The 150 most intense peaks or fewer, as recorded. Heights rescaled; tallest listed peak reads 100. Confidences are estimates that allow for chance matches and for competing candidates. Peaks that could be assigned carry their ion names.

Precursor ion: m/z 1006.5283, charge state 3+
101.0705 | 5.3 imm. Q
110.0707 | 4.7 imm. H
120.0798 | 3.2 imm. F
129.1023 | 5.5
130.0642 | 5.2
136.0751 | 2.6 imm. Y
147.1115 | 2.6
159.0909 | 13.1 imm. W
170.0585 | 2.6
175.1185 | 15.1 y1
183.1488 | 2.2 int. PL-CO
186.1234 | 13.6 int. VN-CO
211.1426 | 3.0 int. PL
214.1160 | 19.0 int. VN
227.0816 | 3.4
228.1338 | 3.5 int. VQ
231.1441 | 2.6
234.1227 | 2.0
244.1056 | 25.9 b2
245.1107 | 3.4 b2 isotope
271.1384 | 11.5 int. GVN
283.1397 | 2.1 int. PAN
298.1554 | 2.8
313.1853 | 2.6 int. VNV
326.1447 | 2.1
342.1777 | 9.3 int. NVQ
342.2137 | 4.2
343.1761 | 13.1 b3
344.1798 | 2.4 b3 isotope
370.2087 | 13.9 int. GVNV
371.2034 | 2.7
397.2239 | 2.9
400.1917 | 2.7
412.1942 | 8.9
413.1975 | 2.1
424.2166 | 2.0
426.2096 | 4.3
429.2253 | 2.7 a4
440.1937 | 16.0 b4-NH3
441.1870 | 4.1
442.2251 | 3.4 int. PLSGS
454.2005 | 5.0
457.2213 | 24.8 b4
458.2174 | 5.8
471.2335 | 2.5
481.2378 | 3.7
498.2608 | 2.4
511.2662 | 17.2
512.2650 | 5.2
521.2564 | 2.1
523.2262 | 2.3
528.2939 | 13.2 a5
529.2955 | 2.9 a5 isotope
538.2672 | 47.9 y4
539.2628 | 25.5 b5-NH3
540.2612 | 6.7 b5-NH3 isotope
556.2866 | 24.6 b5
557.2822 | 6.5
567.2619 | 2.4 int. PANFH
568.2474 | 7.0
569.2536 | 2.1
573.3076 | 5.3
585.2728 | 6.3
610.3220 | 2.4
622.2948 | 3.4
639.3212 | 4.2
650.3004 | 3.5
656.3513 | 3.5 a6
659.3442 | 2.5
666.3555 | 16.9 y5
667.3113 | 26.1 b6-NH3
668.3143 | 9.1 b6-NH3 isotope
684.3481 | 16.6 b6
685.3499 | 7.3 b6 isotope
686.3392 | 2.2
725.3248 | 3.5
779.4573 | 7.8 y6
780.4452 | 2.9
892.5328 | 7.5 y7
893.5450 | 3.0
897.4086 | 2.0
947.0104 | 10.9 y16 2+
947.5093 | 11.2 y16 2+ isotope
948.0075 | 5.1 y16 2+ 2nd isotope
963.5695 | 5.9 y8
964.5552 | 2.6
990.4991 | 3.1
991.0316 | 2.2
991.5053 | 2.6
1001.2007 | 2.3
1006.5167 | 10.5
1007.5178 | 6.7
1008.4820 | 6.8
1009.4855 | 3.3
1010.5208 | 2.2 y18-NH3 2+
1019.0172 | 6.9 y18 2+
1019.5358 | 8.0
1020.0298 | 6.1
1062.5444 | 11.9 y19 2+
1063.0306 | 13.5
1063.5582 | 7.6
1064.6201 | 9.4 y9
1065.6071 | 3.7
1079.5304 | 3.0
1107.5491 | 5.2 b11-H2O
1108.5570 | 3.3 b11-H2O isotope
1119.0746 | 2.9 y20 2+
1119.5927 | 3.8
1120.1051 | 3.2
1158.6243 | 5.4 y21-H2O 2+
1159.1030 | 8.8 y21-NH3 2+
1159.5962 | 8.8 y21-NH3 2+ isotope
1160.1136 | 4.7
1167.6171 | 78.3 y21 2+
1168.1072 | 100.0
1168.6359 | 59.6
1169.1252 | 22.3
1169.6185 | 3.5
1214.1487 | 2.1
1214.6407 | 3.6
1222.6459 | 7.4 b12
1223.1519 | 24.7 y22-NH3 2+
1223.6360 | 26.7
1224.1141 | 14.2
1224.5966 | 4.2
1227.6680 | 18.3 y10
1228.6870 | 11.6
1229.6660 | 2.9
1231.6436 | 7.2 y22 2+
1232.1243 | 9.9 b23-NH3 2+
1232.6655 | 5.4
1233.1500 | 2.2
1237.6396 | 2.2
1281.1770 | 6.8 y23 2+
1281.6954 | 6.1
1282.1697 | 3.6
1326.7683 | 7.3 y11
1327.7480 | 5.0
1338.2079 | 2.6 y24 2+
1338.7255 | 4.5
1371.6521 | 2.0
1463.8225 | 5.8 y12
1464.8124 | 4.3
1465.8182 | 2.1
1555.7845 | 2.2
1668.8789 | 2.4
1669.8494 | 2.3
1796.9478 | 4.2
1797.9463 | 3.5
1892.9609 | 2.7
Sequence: WGVNVQPLSGSPANFHVYTALLKPHER
Chance of being right: 99%
Alternatives: none found
Elemental formula: C139H209N39O37 | Precursor error: -1.4 ppm | Backbone bonds with an ion: 20 of 26 | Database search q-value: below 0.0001 | Order not fixed by the main ion series: W1-G2, G10-S11, A13-F15, P24-E26

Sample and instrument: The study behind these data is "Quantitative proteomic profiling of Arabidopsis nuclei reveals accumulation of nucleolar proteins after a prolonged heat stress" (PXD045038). Sample origin: Arabidopsis thaliana. Sample conditions: strain: Col-0; material: seedling nuclei; time: 15-day-old seedlings; medium: MS medium with 1% sucrose; extract: nuclear protein extract. The peptides result from digestion with trypsin. The mass spectrometer was Q Exactive Plus.